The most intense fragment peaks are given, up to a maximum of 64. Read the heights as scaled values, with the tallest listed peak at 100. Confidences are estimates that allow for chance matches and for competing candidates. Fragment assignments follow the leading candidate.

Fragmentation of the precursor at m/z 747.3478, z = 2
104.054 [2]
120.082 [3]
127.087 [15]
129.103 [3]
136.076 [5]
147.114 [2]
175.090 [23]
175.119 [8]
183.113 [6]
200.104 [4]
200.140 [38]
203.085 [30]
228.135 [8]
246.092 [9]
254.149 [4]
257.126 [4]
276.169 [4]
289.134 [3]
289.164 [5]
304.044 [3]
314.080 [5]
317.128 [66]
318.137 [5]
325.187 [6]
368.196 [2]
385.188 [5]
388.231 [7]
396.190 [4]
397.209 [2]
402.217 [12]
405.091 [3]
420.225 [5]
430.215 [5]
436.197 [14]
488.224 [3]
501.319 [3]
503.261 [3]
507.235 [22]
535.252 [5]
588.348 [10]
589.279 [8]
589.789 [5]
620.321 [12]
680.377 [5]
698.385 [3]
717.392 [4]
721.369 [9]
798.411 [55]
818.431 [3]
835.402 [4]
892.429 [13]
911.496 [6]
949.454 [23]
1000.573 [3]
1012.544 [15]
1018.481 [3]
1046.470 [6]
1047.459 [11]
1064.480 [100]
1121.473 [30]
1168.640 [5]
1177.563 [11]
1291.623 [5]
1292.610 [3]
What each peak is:
m/z 175.119: y1 +R
m/z 276.169: y2 +T
m/z 436.197: y3 +C(+57.02)
m/z 507.235: y4 +A
m/z 620.321: y5 +L
m/z 721.369: y6 +T
m/z 835.402: y7 +N
m/z 892.429: y8 +G
m/z 949.454: y9 +G
m/z 1064.480: y10 +N(+0.98)
m/z 1177.563: y11 +I
m/z 589.279: y11++
m/z 1291.623: y12 +N
m/z 203.085: b2 +AM
m/z 317.128: b3 +N
m/z 430.215: b4 +I
m/z 1046.470: y10-H2O
m/z 1047.459: y10-NH3
m/z 175.090: a2
m/z 289.134: a3
m/z 402.217: a4
m/z 200.140: internal NI-CO
m/z 228.135: internal NI
m/z 246.092: internal MN
m/z 104.054: imm. M
What it could be:
* AMNIN(+0.98)GGNTLAC(+57.02)TR	very high
Bond coverage: 12 of 13
Source protein: Succinate dehydrogenase [ubiquinone] iron-sulfur subunit, mitochondrial (SDHB, P21912)
Residues whose order the peaks leave open: A1-M2

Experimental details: The sample was prepared from Homo sapiens. The sample: material: colorectal tissue, microdissected cells (FFPE); clinical group: adenoma. The experiment used HCD for fragmentation.